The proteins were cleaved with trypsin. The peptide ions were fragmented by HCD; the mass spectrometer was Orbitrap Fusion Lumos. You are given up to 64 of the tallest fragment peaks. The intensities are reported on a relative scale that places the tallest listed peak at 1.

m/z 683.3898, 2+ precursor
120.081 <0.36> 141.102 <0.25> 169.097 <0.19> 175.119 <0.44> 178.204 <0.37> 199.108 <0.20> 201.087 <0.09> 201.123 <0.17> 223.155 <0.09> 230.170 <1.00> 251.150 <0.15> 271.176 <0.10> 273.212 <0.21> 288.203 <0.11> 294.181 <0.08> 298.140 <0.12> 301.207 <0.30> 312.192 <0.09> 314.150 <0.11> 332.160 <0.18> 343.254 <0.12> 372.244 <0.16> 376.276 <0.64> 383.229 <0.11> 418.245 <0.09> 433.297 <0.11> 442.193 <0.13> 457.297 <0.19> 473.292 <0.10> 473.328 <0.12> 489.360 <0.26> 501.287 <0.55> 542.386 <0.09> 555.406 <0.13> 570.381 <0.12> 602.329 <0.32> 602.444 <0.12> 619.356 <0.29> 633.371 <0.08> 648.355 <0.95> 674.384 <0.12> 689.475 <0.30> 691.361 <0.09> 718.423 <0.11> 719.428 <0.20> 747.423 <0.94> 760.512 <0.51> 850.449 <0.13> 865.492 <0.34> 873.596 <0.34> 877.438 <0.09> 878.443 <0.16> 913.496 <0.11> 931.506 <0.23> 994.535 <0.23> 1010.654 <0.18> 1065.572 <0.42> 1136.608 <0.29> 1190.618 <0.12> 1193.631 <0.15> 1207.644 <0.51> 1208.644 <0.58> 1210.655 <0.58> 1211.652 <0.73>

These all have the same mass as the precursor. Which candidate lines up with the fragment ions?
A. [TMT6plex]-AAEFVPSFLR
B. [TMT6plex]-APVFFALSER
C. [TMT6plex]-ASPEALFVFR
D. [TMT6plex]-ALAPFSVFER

Option A, [TMT6plex]-AAEFVPSFLR. Matched b and y ions stand at 13 for A, 3 for B, 3 for C and 3 for D.

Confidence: high, 99%
Peak labels: {"imm(F)": 120.08, "y1": 175.12, "intact tag": 230.17, "y2-NH3": 271.18, "a1": 273.21, "y2": 288.20, "b1": 301.21, "int PSF-H2O": 314.15, "int PSF": 332.16, "b2": 372.24, "y3-NH3": 418.25, "a3": 473.29, "b3": 501.29, "y5-NH3": 602.33, "y5": 619.36, "b4": 648.36, "prec-H2O++": 674.38, "y6": 718.42, "a5": 719.43, "b5": 747.42, "y7": 865.49, "b7-H2O": 913.50, "b7": 931.51, "y8": 994.54, "y9": 1065.57}